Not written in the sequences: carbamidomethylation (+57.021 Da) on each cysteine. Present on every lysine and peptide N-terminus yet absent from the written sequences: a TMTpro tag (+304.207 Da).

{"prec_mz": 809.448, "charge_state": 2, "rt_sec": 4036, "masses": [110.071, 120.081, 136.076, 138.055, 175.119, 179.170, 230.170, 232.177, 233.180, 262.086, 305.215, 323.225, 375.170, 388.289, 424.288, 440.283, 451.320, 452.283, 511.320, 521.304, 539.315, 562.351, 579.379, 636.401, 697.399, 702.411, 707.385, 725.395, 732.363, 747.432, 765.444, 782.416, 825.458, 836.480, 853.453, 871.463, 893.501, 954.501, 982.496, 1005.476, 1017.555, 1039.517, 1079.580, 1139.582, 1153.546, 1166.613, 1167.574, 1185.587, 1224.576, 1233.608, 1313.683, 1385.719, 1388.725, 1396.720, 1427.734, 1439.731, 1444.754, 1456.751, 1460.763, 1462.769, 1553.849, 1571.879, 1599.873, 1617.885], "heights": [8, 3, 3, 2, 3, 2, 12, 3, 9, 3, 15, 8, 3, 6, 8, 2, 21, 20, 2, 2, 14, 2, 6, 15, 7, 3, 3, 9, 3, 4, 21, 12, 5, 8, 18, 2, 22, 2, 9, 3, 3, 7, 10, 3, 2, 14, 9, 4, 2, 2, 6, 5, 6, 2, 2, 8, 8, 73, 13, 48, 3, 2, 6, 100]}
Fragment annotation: 451.320 y1, 579.379 y2, 636.401 y3, 765.444 y4, 836.480 y5, 893.501 y6, 1079.580 y7, 1166.613 y8, 452.283 b1, 539.315 b2, 725.395 b3, 782.416 b4, 853.453 b5, 982.496 b6, 1039.517 b7, 1167.574 b8, 562.351 y2-NH3, 747.432 y4-H2O, 521.304 b2-H2O, 707.385 b3-H2O, 424.288 a1, 511.320 a2, 697.399 a3, 825.458 a5, 954.501 a6, 1139.582 a8, 1617.885 p, 120.081 imm F, 305.215 intact tag
Peptide call: FSWGAEGQK
P(correct): 0.99
Molecular formula: C62[13C]14H114N14[15N]4O20 | From protein: Myelin basic protein (Mbp, P02688) | Taxon: Rattus norvegicus

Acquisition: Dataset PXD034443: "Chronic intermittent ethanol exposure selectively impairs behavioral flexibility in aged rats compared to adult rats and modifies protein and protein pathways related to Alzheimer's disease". Material from Rattus norvegicus was analysed. The peptides come from proteins digested with trypsin. Acquisition instrument: Q Exactive HF.